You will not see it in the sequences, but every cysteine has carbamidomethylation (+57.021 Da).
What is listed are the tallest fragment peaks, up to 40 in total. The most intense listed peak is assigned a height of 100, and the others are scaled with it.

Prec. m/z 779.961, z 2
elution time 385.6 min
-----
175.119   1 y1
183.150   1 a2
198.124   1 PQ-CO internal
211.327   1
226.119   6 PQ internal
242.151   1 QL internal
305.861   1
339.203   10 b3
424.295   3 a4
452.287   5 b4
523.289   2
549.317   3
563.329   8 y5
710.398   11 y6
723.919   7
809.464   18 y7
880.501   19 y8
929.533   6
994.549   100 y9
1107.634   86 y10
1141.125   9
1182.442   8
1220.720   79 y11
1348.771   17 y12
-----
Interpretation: LPQLINAVFGAIFR
Certainty: near certain, 99%
Modifications: none
Calculated monoisotopic mass: 1557.9031 Da
Explained intensity: 91%
Backbone bonds with an ion: 9 of 13
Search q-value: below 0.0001

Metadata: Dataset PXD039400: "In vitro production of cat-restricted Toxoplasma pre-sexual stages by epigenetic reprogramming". The study covers Homo sapiens and Toxoplasma gondii RH. Sample details: strain: RH AP2XII-1 mAID / AP2XI-2 mAID; material: infected human foreskin fibroblast cells; genotype: AP2XII-1 and AP2XI-2 conditional double knockdown (auxin-inducible degron); treatment: indole-3-acetic acid (AP2 depletion); time: 48 h; medium: DMEM with 10% fetal bovine serum. The proteins were cleaved with trypsin. The peptides were measured on Q Exactive HF.